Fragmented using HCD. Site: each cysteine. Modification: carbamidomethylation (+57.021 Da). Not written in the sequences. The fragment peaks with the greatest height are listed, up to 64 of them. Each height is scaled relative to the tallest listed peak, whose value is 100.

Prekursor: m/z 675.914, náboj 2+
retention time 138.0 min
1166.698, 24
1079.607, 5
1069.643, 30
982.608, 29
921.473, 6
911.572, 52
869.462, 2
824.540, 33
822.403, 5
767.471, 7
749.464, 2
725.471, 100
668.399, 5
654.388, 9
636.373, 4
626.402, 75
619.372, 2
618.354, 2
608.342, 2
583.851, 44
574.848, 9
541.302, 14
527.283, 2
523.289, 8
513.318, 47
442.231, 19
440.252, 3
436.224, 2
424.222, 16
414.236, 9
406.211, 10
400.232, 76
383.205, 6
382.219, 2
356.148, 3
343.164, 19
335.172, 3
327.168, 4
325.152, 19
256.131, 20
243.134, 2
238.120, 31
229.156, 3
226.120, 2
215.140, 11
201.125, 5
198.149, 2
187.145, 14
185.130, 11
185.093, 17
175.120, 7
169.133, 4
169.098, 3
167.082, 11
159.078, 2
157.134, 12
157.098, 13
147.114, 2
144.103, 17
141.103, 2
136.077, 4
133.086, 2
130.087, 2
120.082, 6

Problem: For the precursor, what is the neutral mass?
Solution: From (m/z − 1.00728) × 2 we get 1349.813 Da.

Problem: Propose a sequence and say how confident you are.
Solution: {"LAPSASVVLLPAGR": "high, 99%"}

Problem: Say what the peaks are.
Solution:
internal AP-CO 141.103
internal PS-CO 157.098
a2 157.134
internal SA 159.078
internal PS-H2O 167.082
internal AP 169.098
y1 175.120
internal PS 185.093
b2 185.130
internal PAG 226.120
internal APS-H2O 238.120
internal APS 256.131
internal APSA 327.168
internal PSAS 343.164
y4-H2O 382.219
y4-NH3 383.205
y4 400.232
b5 440.252
internal PSASV 442.231
y5 513.318
b6 527.283
internal PSASVV 541.302
y12-H2O 2+ 574.848
y12 2+ 583.851
b7-H2O 608.342
y13 2+ 619.372
y6 626.402
y7 725.471
y8 824.540
y9 911.572
y10 982.608
y11 1069.643
y12 1166.698

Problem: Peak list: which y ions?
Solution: y1, y4, y5, y6, y7, y8, y9, y10, y11, y12 and y13.

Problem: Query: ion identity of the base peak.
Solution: What appears at m/z 725.471 is y7, namely the last 7 residues (VLLPAGR), charge 1+.

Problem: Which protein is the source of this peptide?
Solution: UBX domain-containing protein 4 (UBXN4, Q92575), residues 385 to 398.